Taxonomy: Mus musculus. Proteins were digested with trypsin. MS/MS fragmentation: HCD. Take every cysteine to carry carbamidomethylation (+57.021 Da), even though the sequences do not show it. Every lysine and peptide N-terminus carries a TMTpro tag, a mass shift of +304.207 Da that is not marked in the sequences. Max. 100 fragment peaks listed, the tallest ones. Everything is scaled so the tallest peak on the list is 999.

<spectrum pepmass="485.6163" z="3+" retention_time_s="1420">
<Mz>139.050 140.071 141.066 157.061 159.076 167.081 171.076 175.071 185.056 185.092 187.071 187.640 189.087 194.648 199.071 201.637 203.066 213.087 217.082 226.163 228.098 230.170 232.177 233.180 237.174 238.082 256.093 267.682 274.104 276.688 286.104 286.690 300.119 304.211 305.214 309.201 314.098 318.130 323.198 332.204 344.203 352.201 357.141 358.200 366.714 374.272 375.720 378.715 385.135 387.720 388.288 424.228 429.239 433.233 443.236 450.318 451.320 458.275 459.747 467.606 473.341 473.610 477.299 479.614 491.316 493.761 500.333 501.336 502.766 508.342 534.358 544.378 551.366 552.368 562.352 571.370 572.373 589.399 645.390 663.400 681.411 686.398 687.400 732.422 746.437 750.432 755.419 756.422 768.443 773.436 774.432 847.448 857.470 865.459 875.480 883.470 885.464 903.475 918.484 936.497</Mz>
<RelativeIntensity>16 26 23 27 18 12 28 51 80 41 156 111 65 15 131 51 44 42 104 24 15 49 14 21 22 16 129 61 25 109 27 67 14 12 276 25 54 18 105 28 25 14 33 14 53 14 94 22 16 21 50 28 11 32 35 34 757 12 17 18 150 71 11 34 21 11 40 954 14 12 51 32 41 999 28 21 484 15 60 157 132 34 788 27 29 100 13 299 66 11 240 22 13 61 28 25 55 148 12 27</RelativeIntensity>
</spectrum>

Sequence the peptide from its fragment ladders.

Taking the precursor at m/z 485.6163 with its charge of 3+, we get a neutral mass of 1453.827 Da.

The y series is read from the C-terminus and starts from water plus a proton (19.018):
y1 451.320: +432.302 = K(+304.21)
y2 552.368: +101.048 = T
y3 681.411: +129.043 = E
y4 768.443: +87.032 = S
y5 883.470: +115.027 = D
Last y ion to whole peptide (MH+): 571.36 = a gap (residues unknown)

b ladder from the N-terminus, baseline proton = 1.007:
b2 501.336: +500.329 = a gap (could be P + V, after taking off the terminal +304.21, in either order)
b3 572.373: +71.037 = A
b4 687.400: +115.027 = D
b5 774.432: +87.032 = S
b6 903.475: +129.043 = E
From the last b ion to the whole peptide (MH+ - H2O): 533.35 = a gap (could be K(+304.21) + T, in either order)

Partial sequence: [500.329]ADSETK.

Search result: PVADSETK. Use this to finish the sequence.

(tmtpro)-PV accounts for the 500.329 gap (calc. 500.328).
Calculated mass 1453.827 Da; observed 1453.827 Da.

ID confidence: 0.99
Fragment assignments: 159.076 is internal AD-CO, 175.071 is internal DS-CO, 185.056 is internal DS-H2O, 187.071 is internal AD, 189.087 is internal SE-CO, 199.071 is internal SE-H2O, 203.066 is internal DS, 217.082 is internal SE, 226.163 is y1++, 256.093 is internal ADS-H2O, 267.682 is y2-H2O++, 274.104 is internal ADS, 276.688 is y2++, 300.119 is internal SET-H2O, 305.214 is cleaved tag, 318.130 is internal SET, 332.204 is y3-H2O++, 374.272 is a1, 375.720 is y4-H2O++, 433.233 is y5-H2O++, 451.320 is y1, 473.341 is a2, 479.614 is precursor-H2O+++, 501.336 is b2, 534.358 is y2-H2O, 544.378 is a3, 552.368 is y2, 572.373 is b3, 663.400 is y3-H2O, 681.411 is y3, 687.400 is b4, 746.437 is a5, 750.432 is y4-H2O, 756.422 is b5-H2O, 768.443 is y4, 774.432 is b5, 865.459 is y5-H2O, 875.480 is a6, 883.470 is y5, 885.464 is b6-H2O, 903.475 is b6, 936.497 is y6-H2O